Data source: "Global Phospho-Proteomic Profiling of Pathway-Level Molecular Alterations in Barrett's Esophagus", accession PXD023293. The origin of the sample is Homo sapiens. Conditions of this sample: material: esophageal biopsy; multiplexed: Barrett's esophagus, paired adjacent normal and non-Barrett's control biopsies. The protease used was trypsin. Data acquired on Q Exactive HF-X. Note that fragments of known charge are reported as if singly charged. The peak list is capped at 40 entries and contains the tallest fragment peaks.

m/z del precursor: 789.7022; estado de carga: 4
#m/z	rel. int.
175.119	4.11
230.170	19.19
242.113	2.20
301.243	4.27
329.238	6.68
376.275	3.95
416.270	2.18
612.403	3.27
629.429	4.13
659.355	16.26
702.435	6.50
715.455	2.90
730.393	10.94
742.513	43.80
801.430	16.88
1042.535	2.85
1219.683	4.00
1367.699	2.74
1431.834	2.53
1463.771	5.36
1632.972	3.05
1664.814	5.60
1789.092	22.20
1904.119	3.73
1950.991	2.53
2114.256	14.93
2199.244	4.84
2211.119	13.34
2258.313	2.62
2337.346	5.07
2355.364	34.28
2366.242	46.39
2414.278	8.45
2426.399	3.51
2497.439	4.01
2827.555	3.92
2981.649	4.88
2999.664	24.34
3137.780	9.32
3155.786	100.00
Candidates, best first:
1. (+229.16)-VSQDAAPGSPLDK(+229.16)LVSSTSDLPK(+229.16)R (0.99)
Molecular formula: C129[13C]12H238N33[15N]3O44
Precursor mass error: -0.3 ppm
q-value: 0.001
Source protein: Hydroxymethylglutaryl-CoA synthase, mitochondrial (HMGCS2, P54868)
Position in protein: 425-448
Protein's organism: Homo sapiens
Neutral mass: 3154.780 Da
Fragment matches:
m/z 175.119: y1
m/z 230.170: intact tag
m/z 242.113: internal-PGS
m/z 301.243: a1
m/z 329.238: b1
m/z 416.270: b2
m/z 612.403: y3-NH3
m/z 629.429: y3
m/z 659.355: b4
m/z 730.393: b5
m/z 742.513: y4
m/z 801.430: b6
m/z 1042.535: b9
m/z 1219.683: y9
m/z 1367.699: b12
m/z 1431.834: y11
m/z 1789.092: y12
m/z 1904.119: y13
m/z 2114.256: y15
m/z 2258.313: y17
m/z 2337.346: y18-H2O
m/z 2355.364: y18
m/z 2414.278: b20
m/z 2426.399: y19
m/z 2497.439: y20
m/z 2827.555: y23
m/z 2981.649: b23
m/z 3155.786: parent